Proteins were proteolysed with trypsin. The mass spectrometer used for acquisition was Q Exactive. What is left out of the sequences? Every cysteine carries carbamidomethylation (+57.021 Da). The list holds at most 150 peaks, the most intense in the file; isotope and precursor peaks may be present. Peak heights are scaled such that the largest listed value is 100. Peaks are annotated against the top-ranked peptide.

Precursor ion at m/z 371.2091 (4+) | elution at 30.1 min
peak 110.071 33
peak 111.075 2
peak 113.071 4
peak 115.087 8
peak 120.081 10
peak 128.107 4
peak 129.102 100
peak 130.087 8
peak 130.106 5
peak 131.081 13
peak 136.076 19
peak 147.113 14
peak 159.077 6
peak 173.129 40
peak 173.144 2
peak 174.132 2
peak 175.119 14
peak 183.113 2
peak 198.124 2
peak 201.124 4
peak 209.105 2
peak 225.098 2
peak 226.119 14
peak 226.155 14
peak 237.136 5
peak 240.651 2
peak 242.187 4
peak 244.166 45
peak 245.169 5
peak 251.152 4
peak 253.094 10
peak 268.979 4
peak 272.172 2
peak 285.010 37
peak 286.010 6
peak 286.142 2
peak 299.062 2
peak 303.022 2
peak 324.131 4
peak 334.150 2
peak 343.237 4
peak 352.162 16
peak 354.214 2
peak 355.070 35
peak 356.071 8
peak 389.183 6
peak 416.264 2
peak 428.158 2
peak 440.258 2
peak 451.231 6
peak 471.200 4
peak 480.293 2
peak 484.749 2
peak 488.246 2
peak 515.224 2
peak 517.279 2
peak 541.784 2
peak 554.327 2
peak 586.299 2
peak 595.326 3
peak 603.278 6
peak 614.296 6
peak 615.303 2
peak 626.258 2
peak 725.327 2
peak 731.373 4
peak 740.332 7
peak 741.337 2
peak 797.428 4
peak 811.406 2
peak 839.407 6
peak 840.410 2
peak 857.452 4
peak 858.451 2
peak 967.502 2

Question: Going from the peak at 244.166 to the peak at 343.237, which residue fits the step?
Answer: The observed gap, 99.071, agrees with the residue mass of valine (V), 99.068.

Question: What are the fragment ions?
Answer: y1 +K (147.113) | y2 +P (244.166) | y3 +V (343.237) | y4 +H (480.293) | y4^2 (240.651) | y5 +D (595.326) | y7 +YV (857.452) | y9^2 +PQ (541.784) | b2 +AS (159.077) | y1-H2O (129.102) | y1-NH3 (130.087) | y2-H2O (226.155) | y8-H2O (967.502) | y8-NH3^2 (484.749) | a2 (131.081) | int. VDH (352.162) | int. KPQ (354.214) | int. PQY (389.183) | int. VDHV (451.231) | int. YVDH (515.224) | int. KPQY (517.279) | int. PQYVD (603.278) | imm(H) (110.071) | imm(Y) (136.076) | imm(H) iso1 (111.075) | y1-H2O iso1 (130.106) | y2 iso1 (245.169) | y7 iso1 (858.451)

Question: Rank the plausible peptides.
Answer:
#1 ASIKPQYVDHVPK | very strong, 99%

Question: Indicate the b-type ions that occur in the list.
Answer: b2.

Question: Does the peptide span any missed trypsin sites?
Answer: None were missed.

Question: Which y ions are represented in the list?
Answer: y1, y2, y3, y4, y5, y7 and y9.

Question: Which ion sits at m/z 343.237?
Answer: The peak at m/z 343.237 is y3: the last 3 residues (VPK), charge 1+.